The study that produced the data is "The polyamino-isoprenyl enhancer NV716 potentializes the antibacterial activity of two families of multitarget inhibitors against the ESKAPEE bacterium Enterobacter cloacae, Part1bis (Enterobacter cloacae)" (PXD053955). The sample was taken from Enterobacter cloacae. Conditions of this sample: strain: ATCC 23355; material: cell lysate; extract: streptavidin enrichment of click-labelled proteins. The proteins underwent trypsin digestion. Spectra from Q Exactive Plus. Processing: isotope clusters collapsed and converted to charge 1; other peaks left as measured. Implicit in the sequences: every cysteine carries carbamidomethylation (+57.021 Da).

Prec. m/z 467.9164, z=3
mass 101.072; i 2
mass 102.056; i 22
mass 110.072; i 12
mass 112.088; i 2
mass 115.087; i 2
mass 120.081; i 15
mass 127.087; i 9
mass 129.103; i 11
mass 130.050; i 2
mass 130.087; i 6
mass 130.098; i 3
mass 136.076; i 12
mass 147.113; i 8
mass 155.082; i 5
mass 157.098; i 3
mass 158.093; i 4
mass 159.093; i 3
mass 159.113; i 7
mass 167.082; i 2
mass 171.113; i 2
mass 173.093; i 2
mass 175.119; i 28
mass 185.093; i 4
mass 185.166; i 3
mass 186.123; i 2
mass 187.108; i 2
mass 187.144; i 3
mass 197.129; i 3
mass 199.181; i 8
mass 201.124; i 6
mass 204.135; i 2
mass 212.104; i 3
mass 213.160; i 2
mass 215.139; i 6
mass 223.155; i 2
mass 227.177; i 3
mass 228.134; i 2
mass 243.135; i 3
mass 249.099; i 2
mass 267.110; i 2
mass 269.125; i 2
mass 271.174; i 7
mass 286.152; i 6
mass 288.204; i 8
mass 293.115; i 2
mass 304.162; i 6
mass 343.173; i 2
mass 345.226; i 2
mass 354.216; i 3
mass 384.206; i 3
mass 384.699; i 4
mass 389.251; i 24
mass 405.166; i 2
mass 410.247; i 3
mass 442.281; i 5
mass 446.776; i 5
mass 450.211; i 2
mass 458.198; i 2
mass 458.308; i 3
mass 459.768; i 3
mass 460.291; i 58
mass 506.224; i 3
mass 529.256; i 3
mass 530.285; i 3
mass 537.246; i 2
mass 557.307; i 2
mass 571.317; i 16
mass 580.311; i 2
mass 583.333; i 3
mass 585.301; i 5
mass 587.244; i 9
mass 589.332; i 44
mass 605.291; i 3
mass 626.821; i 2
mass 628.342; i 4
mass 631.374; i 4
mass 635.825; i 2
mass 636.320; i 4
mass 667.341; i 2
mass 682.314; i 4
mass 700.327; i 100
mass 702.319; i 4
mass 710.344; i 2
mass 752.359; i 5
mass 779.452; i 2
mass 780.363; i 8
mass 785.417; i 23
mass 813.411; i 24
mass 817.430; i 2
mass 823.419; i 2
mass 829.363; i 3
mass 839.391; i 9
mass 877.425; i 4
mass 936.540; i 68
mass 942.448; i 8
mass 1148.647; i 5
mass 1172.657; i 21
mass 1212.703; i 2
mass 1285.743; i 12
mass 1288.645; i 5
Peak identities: 175.119 [y1 +R], 288.204 [y2 +I], 389.251 [y3 +T], 460.291 [y4 +A], 589.332 [y5 +E], 580.311 [y10++], 1288.645 [y11 +E], 243.135 [b2 +LE], 585.301 [b5 +RGE], 700.327 [b6 +D], 813.411 [b7 +L], 942.448 [b8 +E], 158.093 [y1-NH3], 271.174 [y2-NH3], 186.123 [y3-H2O++], 442.281 [y4-H2O], 571.317 [y5-H2O], 635.825 [y11-H2O++], 636.320 [y11-NH3++], 682.314 [b6-H2O], 215.139 [a2], 557.307 [a5], 785.417 [a7], 155.082 [int. AT-H2O], 173.093 [int. AT], 286.152 [int. ER], 343.173 [int. ERG], 458.198 [int. RGED], 102.056 [imm. E], 112.088 [imm. R-NH3]
Peptide call: LERGEDLEATIR [secure]
Chemical formula: C58H100N18O22; Explained intensity: 53%; Bonds covered: 9 of 11; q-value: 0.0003; Precursor neutral mass: 1400.727 Da